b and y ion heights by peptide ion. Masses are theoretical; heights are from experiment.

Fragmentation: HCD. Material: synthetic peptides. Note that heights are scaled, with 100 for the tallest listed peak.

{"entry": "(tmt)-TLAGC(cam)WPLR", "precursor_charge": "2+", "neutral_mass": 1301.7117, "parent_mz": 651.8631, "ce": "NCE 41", "mz_values": [175.119, 732.391, 572.361, 331.218, 385.256, 444.302, 515.339, 972.508, 859.424, 918.471, 788.387, 571.335, 731.366, 288.203], "intensity_values": [100, 85, 48, 44, 36, 36, 36, 25, 24, 21, 20, 14, 7, 3], "annotation": ["y1", "b5", "b4", "b1", "y3", "b2", "b3", "y8", "y7", "b6", "y6", "y4", "y5", "y2"]}

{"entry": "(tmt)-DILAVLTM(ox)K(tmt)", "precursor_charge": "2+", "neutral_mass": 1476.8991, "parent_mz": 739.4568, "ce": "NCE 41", "mz_values": [642.402, 345.197, 571.365, 741.471, 458.281, 376.276, 854.555, 955.603, 624.359, 737.443, 523.311, 1020.632, 836.511, 907.548], "intensity_values": [100, 98, 69, 65, 59, 29, 24, 8, 4, 4, 3, 3, 2, 2], "annotation": ["b4", "b1", "b3", "b5", "b2", "y1", "b6", "b7", "y3", "y4", "y2", "y7", "y5", "y6"]}

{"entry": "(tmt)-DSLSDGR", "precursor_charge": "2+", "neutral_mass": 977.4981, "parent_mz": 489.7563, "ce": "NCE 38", "mz_values": [232.140, 747.372, 634.315, 175.119, 345.197, 545.313, 432.229, 632.345, 804.394, 274.145, 434.199], "intensity_values": [100, 51, 16, 14, 12, 11, 9, 7, 6, 2, 2], "annotation": ["y2", "b5", "y6", "y1", "b1", "b3", "b2", "b4", "b6", "y5²⁺", "y4"]}

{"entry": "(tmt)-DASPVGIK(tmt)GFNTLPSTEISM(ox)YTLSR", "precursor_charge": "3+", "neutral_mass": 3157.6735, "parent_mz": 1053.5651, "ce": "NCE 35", "mz_values": [880.011, 823.469, 772.945, 503.266, 345.197, 613.879, 416.234, 1400.673, 175.119, 715.924, 642.390, 756.409, 869.493, 699.387, 1087.099, 1022.578, 1143.641, 375.235, 639.346, 476.283, 972.054, 262.151, 873.413, 986.498, 1187.157, 1328.714, 928.538, 1226.751, 1230.654, 1759.015], "intensity_values": [100, 72, 46, 44, 36, 36, 27, 24, 22, 22, 19, 19, 19, 18, 17, 16, 13, 9, 9, 7, 7, 6, 6, 6, 6, 6, 3, 3, 3, 3], "annotation": ["b13²⁺", "b12²⁺", "b11²⁺", "b3", "b1", "b8²⁺", "b2", "y12", "y1", "b10²⁺", "b9²⁺", "b6", "b7", "b5", "b17²⁺", "b16²⁺", "b18²⁺", "y3", "y5", "y4", "b15²⁺", "y2", "y7", "y8", "b19²⁺", "y22²⁺", "b14²⁺", "b8", "y20²⁺", "b13"]}

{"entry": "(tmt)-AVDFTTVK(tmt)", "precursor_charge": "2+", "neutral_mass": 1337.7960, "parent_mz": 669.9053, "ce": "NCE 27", "mz_values": [515.303, 824.508, 376.276, 301.207, 400.276, 939.535, 677.440, 662.371, 1038.603, 576.392, 963.535, 475.344, 763.419, 864.466], "intensity_values": [100, 69, 40, 32, 26, 22, 20, 18, 16, 15, 15, 12, 11, 8], "annotation": ["b3", "y5", "y1", "b1", "b2", "y6", "y4", "b4", "y7", "y3", "b7", "y2", "b5", "b6"]}

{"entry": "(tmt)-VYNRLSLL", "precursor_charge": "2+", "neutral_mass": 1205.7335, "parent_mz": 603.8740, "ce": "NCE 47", "mz_values": [329.239, 492.302, 606.345, 381.727, 132.102, 245.186, 878.509, 481.785, 445.302, 601.403, 715.446, 438.269, 538.327, 762.446], "intensity_values": [100, 54, 37, 14, 11, 10, 10, 5, 4, 4, 4, 3, 3, 3], "annotation": ["b1", "b2", "b3", "b4²⁺", "y1", "y2", "y7", "b6²⁺", "y4", "y5", "y6", "b5²⁺", "b7²⁺", "b4"]}

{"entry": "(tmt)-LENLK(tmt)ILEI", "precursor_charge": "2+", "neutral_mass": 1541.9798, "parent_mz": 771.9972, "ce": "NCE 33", "mz_values": [706.450, 641.929, 585.387, 528.845, 343.254, 472.297, 1200.740, 699.424, 1071.698, 844.570, 586.340, 957.655, 261.145], "intensity_values": [100, 65, 53, 37, 16, 13, 10, 7, 7, 6, 5, 4, 2], "annotation": ["b8²⁺", "b7²⁺", "b6²⁺", "b5²⁺", "b1", "b2", "y8", "b4", "y7", "y5", "b3", "y6", "y2"]}

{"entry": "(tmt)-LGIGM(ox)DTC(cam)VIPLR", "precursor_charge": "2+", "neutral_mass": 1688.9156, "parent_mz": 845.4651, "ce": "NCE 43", "mz_values": [175.119, 400.276, 858.487, 385.256, 343.254, 513.360, 570.381, 757.439, 498.340, 597.408, 973.514, 288.203, 832.444, 717.417, 1093.522, 933.491], "intensity_values": [100, 99, 88, 78, 74, 44, 32, 30, 22, 15, 14, 5, 5, 4, 4, 3], "annotation": ["y1", "b2", "y7", "y3", "b1", "b3", "b4", "y6", "y4", "y5", "y8", "y2", "b6", "b5", "b8", "b7"]}

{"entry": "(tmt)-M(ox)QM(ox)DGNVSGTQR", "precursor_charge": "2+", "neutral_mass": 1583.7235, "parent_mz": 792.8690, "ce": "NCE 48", "mz_values": [818.411, 175.119, 461.247, 303.178, 933.438, 548.279, 377.206, 647.347, 404.225, 505.264, 761.390], "intensity_values": [100, 61, 27, 19, 16, 13, 10, 7, 4, 4, 3], "annotation": ["y8", "y1", "y4", "y2", "y9", "y5", "b1", "y6", "y3", "b2", "y7"]}

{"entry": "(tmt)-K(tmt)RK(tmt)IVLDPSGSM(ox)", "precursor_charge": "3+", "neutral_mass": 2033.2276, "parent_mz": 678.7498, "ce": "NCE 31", "mz_values": [771.029, 494.192, 166.053, 253.085, 646.360, 891.582, 935.098, 863.071, 310.107, 713.515], "intensity_values": [100, 31, 21, 10, 10, 10, 10, 8, 4, 2], "annotation": ["b7²⁺", "y5", "y1", "y2", "y10²⁺", "b10²⁺", "b11²⁺", "b9²⁺", "y3", "b6²⁺"]}

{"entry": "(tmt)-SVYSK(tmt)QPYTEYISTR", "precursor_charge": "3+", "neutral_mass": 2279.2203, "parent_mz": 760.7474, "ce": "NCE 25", "mz_values": [576.345, 1129.552, 821.448, 706.403, 902.980, 639.346, 959.522, 175.119, 512.316, 982.520, 932.986, 1053.562, 756.927, 869.436, 1257.611, 317.202, 1003.038, 851.454, 579.334, 666.366, 416.271, 768.389, 807.938, 1032.500, 276.167], "intensity_values": [100, 54, 48, 43, 34, 26, 25, 23, 23, 18, 16, 15, 13, 13, 13, 11, 11, 10, 8, 8, 7, 7, 7, 7, 5], "annotation": ["b6²⁺", "y9", "b10²⁺", "b8²⁺", "b11²⁺", "y5", "b12²⁺", "y1", "b5²⁺", "y14²⁺", "y13²⁺", "b14²⁺", "b9²⁺", "y7", "y10", "b1", "b13²⁺", "y12²⁺", "b3", "b4", "b2", "y6", "y11²⁺", "y8", "y2"]}

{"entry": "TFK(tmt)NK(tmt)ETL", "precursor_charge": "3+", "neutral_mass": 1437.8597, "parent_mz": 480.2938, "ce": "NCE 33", "mz_values": [595.879, 603.866, 539.345, 233.150, 132.102, 669.413, 833.493, 249.123, 606.381, 303.694, 719.450, 360.229, 654.390], "intensity_values": [100, 68, 65, 25, 17, 17, 17, 16, 16, 13, 12, 4, 4], "annotation": ["y6²⁺", "b6²⁺", "b5²⁺", "y2", "y1", "y7²⁺", "y5", "b2", "b3", "b3²⁺", "y4", "y4²⁺", "b7²⁺"]}

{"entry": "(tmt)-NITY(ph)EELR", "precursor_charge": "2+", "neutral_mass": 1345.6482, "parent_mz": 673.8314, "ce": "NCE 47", "mz_values": [175.119, 344.213, 288.203, 457.297, 558.345, 417.246, 930.417, 801.375, 546.288, 890.366, 1172.544, 789.318, 1003.450, 1059.460], "intensity_values": [100, 86, 74, 38, 34, 16, 10, 9, 5, 4, 3, 2, 2, 2], "annotation": ["y1", "b1", "y2", "b2", "b3", "y3", "b5", "b4", "y4", "y6", "b7", "y5", "y7", "b6"]}